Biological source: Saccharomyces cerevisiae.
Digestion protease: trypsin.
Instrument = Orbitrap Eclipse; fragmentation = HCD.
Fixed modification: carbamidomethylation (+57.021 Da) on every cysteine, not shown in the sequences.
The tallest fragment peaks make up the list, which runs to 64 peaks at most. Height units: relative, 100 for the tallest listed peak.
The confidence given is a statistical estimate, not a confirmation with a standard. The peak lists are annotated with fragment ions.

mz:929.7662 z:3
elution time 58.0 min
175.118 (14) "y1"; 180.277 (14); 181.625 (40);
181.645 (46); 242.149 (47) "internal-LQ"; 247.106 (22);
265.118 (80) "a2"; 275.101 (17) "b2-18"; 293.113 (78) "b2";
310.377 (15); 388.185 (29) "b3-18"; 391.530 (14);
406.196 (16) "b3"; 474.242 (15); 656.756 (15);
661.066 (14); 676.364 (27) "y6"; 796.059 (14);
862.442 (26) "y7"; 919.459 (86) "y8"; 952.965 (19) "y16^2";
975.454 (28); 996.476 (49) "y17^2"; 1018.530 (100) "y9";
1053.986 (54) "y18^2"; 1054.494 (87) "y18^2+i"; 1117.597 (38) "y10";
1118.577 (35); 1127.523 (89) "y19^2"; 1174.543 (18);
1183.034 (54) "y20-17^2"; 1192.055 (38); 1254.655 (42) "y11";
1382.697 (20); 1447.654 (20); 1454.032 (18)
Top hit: EYLQFDSTEYEQHVVGWTGEITR
P(correct): 99%
Runners-up: nothing close
Molecular formula: C125H179N31O42
Error: -2.0 ppm
Intensity explained: 71%
Bond coverage: 13 of 22
Measured neutral mass: 2786.277 Da
Residues the ladder does not order: E1-Y2, T8-Q12, T18-T22